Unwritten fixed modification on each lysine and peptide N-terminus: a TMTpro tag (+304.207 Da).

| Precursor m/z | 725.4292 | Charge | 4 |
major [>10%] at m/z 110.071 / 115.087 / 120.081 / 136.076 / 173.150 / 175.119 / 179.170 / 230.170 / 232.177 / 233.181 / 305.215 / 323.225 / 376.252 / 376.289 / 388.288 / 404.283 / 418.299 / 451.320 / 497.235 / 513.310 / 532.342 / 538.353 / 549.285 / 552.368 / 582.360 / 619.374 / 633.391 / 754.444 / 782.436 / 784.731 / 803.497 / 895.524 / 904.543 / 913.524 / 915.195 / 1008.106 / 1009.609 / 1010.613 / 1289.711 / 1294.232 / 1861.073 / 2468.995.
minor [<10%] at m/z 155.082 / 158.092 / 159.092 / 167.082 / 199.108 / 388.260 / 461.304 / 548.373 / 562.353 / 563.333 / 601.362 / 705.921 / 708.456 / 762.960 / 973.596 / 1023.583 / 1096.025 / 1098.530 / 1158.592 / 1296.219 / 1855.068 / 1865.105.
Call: LNSYIQGKNEKEMK
Confidence: near certain, 99%
PTMs: only the fixed ones
Monoisotopic mass: 2897.6791 Da
Mass error: +3.0 ppm
Intensity explained: 28%
Cleavages seen: 8 of 13
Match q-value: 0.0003
Stretches of unproven order: G7-E12
Fragment ions: 136.076 imm. Y; 305.215 whole tag; 418.299 b1+; 451.320 y1+; 532.342 b2+; 582.360 y2+; 601.362 b3-H2O+; 619.374 b3+; 754.444 a4+; 782.436 b4+; 895.524 b5+; 1023.583 b6+

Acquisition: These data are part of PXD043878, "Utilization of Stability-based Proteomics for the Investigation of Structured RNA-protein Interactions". The sample was prepared from Homo sapiens. Recorded for this sample: strain: LNCaP; material: nuclear lysate. enzyme=trypsin. The instrument was Orbitrap Exploris 480, and the fragmentation method was HCD.